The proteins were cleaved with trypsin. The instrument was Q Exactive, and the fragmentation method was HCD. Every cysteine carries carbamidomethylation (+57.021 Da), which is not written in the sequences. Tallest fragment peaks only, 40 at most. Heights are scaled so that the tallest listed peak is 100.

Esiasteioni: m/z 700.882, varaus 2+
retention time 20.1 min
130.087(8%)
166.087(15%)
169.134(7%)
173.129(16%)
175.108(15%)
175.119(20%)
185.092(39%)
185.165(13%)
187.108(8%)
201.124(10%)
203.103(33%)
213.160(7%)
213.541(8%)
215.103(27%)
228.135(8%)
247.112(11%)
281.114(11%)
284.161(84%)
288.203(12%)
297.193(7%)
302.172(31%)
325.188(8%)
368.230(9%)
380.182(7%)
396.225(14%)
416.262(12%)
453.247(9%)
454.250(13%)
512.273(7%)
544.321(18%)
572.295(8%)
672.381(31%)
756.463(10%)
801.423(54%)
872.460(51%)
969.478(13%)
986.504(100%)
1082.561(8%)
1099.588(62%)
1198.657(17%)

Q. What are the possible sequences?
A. TTVLNAEQQQLR
Reliability: high

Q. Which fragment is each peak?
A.
173.129 int. TV-CO
175.108 a2
175.119 y1
185.092 b2-H2O
185.165 int. VL-CO
201.124 int. TV
203.103 b2
213.160 int. VL
228.135 int. LN
284.161 b3-H2O
288.203 y2
302.172 b3
416.262 y3
512.273 b5-NH3
544.321 y4
672.381 y5
801.423 y6
872.460 y7
969.478 y8-NH3
986.504 y8
1082.561 y9-NH3
1099.588 y9
1198.657 y10

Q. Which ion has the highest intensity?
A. m/z 986.504 is labelled y8, which refers to the last 8 residues (NAEQQQLR), charge 1+.

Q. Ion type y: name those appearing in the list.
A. y1, y2, y3, y4, y5, y6, y7, y8, y9 and y10.